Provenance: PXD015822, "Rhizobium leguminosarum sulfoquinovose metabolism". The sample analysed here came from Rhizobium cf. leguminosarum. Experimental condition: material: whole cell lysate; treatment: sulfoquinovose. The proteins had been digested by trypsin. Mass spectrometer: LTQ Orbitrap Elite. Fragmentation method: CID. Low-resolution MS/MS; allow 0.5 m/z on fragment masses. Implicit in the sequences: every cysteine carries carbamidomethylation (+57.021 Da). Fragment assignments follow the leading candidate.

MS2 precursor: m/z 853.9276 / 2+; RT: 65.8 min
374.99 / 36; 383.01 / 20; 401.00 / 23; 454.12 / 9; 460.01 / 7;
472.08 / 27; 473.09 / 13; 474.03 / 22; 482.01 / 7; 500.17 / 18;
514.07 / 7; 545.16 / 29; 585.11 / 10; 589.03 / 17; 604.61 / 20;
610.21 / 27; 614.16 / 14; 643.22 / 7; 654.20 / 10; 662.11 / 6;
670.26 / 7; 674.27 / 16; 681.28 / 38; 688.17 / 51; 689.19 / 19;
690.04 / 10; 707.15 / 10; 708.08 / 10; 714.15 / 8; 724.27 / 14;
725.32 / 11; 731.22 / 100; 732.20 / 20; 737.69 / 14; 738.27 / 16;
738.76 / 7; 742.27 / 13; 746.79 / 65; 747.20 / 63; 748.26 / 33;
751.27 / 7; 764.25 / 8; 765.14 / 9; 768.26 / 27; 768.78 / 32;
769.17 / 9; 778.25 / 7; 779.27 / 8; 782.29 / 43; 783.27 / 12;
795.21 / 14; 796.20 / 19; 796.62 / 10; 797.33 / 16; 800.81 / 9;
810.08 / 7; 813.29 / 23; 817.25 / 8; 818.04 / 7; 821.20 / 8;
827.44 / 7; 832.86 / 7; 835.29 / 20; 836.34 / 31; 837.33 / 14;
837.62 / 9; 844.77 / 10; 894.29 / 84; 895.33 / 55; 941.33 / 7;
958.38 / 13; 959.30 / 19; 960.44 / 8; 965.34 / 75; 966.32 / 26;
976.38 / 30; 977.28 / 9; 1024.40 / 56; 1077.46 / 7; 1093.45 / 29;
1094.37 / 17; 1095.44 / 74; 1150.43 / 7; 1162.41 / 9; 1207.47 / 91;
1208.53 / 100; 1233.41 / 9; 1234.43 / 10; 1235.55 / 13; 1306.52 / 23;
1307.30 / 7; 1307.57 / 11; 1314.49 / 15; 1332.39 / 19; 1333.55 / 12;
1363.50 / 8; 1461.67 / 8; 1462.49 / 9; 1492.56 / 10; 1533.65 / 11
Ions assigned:
y3	374.99
y5	545.16
y6	674.27
y7	731.22
y8	894.29
y9	965.34
y10	1093.45
y11	1207.47
y12	1306.52
y13	1492.56
y13^2	746.79
b3	401.00
b4	500.17
b5	614.16
b6	742.27
b7	813.29
b8	976.38
b10	1162.41
b11	1233.41
b12	1332.39
b13	1461.67
b3-18	383.01
b4-18	482.01
b6-18	724.27
b7-18	795.21
b7-17	796.20
b8-18	958.38
b8-17	959.30
b12-18	1314.49
a4	472.08
prec-18^2	844.77
y7 iso1	732.20
y8 iso1	895.33
b8-17 iso1	960.44
y9 iso1	966.32
b8 iso1	977.28
y10 iso1	1094.37
b12 iso1	1333.55
b13 iso1	1462.49
Possible sequences:
  LTWVNQAYGEAVEAR (high, 99%)
Elemental formula: C76H115N21O24
Monoisotopic mass: 1705.8424 Da
Matched intensity: 49%
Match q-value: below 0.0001